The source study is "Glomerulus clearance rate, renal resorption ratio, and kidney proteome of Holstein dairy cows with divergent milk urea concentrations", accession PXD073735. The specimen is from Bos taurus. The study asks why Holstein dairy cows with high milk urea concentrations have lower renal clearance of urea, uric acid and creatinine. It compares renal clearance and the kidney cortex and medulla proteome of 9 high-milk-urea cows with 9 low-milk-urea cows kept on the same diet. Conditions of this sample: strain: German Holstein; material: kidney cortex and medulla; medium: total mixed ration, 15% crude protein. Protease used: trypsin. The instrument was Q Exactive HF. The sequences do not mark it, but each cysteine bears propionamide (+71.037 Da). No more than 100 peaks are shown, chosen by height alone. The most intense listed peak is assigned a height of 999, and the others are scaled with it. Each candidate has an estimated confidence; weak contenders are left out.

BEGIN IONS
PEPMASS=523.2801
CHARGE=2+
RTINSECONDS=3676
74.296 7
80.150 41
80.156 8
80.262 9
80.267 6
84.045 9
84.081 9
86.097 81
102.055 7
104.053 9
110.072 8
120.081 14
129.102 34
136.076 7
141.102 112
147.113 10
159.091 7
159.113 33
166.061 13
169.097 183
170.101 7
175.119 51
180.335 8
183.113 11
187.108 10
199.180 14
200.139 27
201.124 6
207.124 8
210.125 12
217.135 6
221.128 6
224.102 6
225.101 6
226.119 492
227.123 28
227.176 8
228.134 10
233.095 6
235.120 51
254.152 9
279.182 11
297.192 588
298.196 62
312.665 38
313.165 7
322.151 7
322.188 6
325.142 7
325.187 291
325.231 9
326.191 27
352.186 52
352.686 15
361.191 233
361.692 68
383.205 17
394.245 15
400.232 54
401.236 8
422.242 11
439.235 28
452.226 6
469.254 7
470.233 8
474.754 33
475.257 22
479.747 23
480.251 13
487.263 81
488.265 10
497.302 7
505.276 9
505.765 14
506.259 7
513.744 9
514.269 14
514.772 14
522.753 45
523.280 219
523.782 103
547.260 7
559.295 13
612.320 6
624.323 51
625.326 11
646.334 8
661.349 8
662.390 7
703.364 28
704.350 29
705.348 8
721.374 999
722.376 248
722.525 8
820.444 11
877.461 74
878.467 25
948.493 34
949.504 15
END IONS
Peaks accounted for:
- 175.119: y1 +R
- 400.232: y3 +PQ
- 487.263: y4 +S
- 624.323: y5 +H
- 312.665: y5 2+
- 721.374: y6 +P
- 361.191: y6 2+
- 820.444: y7 +V
- 877.461: y8 +G
- 439.235: y8 2+
- 948.493: y9 +A
- 474.754: y9 2+
- 169.097: b2 +PA
- 226.119: b3 +G
- 325.187: b4 +V
- 422.242: b5 +P
- 559.295: b6 +H
- 646.334: b7 +S
- 383.205: y3-NH3
- 469.254: y4-H2O
- 470.233: y4-NH3
- 703.364: y6-H2O
- 704.350: y6-NH3
- 352.186: y6-H2O 2+
- 141.102: a2
- 297.192: a4
- 394.245: a5
- 523.280: prec 2+
- 207.124: internal PH-CO
- 225.101: internal HS
- 228.134: internal AGV
- 235.120: internal PH
- 254.152: internal GVP
- 322.151: internal PHS
- 547.260: internal PHSPQ
- 84.045: imm Q-NH3
- 110.072: imm H
- 170.101: b2 isotope
- 227.123: b3 isotope
- 298.196: a4 isotope
- 313.165: y5 2+ isotope
- 326.191: b4 isotope
- 352.686: y6-H2O 2+ isotope
- 361.692: y6 2+ isotope
- 401.236: y3 isotope
- 475.257: y9 2+ isotope
- 488.265: y4 isotope
- 523.782: prec 2+ isotope
- 625.326: y5 isotope
- 705.348: y6-NH3 isotope
- 722.376: y6 isotope
- 878.467: y8 isotope
- 949.504: y9 isotope
Best hit: PAGVPHSPQR (confidence 99%)
Molecular formula: C45H72N16O13
Precursor mass error: -0.8 ppm
Matched intensity: 88%
Bonds covered: 8 of 9
Termini: one end was not made by the enzyme